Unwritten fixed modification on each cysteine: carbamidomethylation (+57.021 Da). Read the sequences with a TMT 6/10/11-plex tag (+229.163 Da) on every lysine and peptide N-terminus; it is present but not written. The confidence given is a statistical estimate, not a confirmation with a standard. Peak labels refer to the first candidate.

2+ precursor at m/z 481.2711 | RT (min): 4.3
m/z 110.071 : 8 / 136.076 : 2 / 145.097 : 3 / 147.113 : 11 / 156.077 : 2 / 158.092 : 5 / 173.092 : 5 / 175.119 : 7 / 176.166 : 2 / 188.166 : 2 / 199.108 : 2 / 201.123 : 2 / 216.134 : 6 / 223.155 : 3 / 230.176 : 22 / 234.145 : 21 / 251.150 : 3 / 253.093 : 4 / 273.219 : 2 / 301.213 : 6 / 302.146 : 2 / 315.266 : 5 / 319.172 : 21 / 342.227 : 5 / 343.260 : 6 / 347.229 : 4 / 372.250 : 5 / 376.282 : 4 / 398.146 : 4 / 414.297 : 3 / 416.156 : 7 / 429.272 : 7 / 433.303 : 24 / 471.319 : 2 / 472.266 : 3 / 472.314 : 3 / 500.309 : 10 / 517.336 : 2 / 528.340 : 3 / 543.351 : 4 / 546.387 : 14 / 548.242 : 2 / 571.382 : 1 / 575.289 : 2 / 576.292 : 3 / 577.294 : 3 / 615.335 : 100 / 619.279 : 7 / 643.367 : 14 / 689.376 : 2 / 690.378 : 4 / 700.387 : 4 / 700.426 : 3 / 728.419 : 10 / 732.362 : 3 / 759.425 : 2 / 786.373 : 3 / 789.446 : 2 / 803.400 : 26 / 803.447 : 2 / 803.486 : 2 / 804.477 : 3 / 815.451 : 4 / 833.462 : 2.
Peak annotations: 175.12 [y1 +R] | 319.17 [y3 +GS] | 548.24 [y6 +GGD] | 619.28 [y7 +A] | 343.26 [b1 +I] | 414.30 [b2 +A] | 471.32 [b3 +G] | 528.34 [b4 +G] | 643.37 [b5 +D] | 700.39 [b6 +G] | 158.09 [y1-NH3] | 302.15 [y3-NH3] | 315.27 [a1] | 472.27 [parent-H2O(2+)]
Best hit: IAGGDGSR
Reliability: confident
Other candidates: none in contention
Mods: only the fixed ones
Elemental formula: C36[13C]4H69N12[15N]O14
Share of listed intensity explained: 18%
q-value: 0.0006
Order taken from the database: none

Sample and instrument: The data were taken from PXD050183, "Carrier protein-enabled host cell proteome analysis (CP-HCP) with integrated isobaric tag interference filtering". The sample originates from Escherichia coli. Conditions of this sample: strain: DH5-alpha; material: cell lysate digest; medium: LB broth. Proteins were digested with trypsin. Spectra were recorded on Orbitrap Fusion using HCD fragmentation.